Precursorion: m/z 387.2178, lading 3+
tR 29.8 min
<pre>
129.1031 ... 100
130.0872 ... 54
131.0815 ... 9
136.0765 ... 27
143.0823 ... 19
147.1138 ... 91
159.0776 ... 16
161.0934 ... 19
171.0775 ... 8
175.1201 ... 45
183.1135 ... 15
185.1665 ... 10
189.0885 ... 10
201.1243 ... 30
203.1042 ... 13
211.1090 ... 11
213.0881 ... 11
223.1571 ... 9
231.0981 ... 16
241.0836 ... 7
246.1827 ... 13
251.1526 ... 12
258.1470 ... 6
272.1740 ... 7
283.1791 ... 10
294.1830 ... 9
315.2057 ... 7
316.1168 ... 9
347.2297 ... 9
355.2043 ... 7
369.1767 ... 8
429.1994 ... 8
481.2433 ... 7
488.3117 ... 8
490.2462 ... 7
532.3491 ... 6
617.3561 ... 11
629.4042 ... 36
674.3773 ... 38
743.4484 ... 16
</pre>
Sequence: STEVNPK[+57.0215]SIK
ID confidence: 0.90
Other possibilities: -
Modified residues: carbamidomethylation on K7; Molecular formula: C49H86N14O18; Explained intensity: 47%; Bond coverage: 6 of 9; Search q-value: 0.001
Annotation: y1 (147.1138), y3 (347.2297), y4 (532.3491), y5 (629.4042), y5²⁺ (315.2057), y6 (743.4484), b2 (189.0885), y1-H2O (129.1031), y1-NH3 (130.0872), b2-H2O (171.0775), a2 (161.0934)

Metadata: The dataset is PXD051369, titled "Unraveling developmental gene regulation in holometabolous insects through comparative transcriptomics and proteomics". organism=Bombyx mori. Sample conditions: material: whole animal; time: egg, freshly laid (white); stage: egg. Enzyme: trypsin. Setup: Orbitrap Exploris 480, HCD.